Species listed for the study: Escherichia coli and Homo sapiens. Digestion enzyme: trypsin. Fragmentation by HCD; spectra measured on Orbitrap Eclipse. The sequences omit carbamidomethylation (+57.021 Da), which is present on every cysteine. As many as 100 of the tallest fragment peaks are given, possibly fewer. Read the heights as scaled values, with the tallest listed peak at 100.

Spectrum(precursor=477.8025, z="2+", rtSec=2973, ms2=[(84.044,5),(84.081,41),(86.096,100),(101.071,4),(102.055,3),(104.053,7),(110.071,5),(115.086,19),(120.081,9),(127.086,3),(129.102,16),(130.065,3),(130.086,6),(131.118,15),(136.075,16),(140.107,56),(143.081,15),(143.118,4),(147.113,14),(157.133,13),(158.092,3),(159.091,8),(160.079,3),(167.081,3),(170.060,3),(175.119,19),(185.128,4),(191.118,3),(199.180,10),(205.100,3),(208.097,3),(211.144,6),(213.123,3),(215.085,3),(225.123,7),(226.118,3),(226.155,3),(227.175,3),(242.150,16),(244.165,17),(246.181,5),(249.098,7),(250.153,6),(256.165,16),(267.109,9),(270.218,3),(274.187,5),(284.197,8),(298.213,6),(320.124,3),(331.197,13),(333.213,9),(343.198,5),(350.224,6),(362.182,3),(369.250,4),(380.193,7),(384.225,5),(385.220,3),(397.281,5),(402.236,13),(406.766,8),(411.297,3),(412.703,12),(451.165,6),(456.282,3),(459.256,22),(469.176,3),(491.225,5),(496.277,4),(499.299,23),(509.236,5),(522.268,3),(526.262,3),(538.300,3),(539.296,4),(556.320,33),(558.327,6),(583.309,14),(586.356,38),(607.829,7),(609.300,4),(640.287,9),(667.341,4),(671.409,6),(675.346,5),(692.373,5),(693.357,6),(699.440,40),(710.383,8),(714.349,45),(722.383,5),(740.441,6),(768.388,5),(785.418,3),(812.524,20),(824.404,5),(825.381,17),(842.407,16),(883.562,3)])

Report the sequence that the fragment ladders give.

For the precursor at m/z 477.8025 in charge state 2+, the neutral mass is 953.590 Da.

Reading from the C-terminal end, the y series starts at water plus a proton (19.018):
y1 147.113: +128.095 = K
y2 244.165: +97.052 = P
y3 331.197: +87.032 = S
y4 402.236: +71.039 = A
y? 586.356: +184.120 = tentatively A + L/I, order unknown
y? 699.440: +113.084 = L/I
y? 812.524: +113.084 = L/I
y? 883.562: +71.038 = A
Subtracting the last y ion from MH+: 71.04 = A

The b ladder begins at 1.007 (a proton) and is read from the N-terminus:
b2 143.081: +142.074 = perhaps A + A
b3 256.165: +113.084 = L/I
b4 369.250: +113.085 = L/I

These steps get as far as AALL{184.120}ASPK, leaving the gaps open. Read L as L or I.

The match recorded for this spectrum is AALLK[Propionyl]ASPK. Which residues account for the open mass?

- K[Propionyl]: calculated 184.121, observed 184.120
Peptide mass: 953.591 Da (calculated).

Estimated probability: 90%
Fragment ions: 147.113 (y_1) | 244.165 (y_2) | 331.197 (y_3) | 402.236 (y_4) | 586.356 (y_5) | 699.440 (y_6) | 350.224 (y_6^2) | 812.524 (y_7) | 406.766 (y_7^2) | 883.562 (y_8) | 143.081 (b_2) | 256.165 (b_3) | 369.250 (b_4) | 129.102 (y_1-H2O) | 130.086 (y_1-NH3) | 226.155 (y_2-H2O) | 384.225 (y_4-H2O) | 115.086 (a_2) | 298.213 (ALL internal) | 343.198 (K[Propionyl]AS internal) | 411.297 (LLK[Propionyl] internal) | 456.282 (LK[Propionyl]AS internal) | 84.081 (imm K-NH3) | 86.096 (imm L/I)